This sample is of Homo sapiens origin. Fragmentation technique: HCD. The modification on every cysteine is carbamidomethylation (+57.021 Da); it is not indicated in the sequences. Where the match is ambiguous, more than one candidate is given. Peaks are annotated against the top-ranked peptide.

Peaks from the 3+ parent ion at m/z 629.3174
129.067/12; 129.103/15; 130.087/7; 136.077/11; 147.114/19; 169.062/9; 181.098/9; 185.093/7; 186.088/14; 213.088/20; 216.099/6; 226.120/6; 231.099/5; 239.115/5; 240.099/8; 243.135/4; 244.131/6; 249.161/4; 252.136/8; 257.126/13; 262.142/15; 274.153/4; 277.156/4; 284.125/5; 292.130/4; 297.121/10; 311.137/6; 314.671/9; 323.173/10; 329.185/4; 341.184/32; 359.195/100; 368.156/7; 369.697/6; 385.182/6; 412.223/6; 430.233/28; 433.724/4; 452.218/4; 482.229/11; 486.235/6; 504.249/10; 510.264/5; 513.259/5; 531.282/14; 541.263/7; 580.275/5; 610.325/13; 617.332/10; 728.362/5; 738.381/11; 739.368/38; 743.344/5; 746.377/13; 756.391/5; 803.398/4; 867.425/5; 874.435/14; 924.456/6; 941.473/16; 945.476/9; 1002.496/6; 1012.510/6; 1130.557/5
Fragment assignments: 129.067 int. GA, 129.103 y1-H2O, 130.087 y1-NH3, 136.077 Imm-Y, 147.114 y1, 185.093 a2, 186.088 int. GQ, 213.088 b2, 226.120 int. QP, 243.135 int. LE, 244.131 y2-H2O, 249.161 int. YL-CO, 257.126 int. QQ, 262.142 y2, 277.156 int. YL, 284.125 int. APD, 314.671 y6^2, 323.173 b3-H2O, 341.184 b3, 359.195 y3, 369.697 y7-H2O^2, 385.182 int. AGQQ, 412.223 y4-H2O, 430.233 y4, 433.724 y8-H2O^2, 482.229 int. PTAPD, 486.235 b4-H2O, 504.249 b4, 531.282 y5, 610.325 y6-H2O, 617.332 b5, 728.362 b6-H2O, 738.381 y7-H2O, 739.368 y7-NH3, 746.377 b6, 756.391 y7, 803.398 b7, 867.425 y8-NH3, 874.435 b8, 924.456 y9-NH3, 941.473 y9, 945.476 b9, 1002.496 b10, 1012.510 y10, 1130.557 b11
What it could be:
  PDKYLEGAAGQQPTAPDK - 99%
Chemical formula: C82H128N22O29; Calculated mass: 1884.9218 Da; Error: +4.6 ppm; Backbone bonds with an ion: 16 of 17; Source protein: Sodium-dependent phosphate transport protein 2B (SLC34A2, O95436); Protein positions: 14-31; Protein's organism: Homo sapiens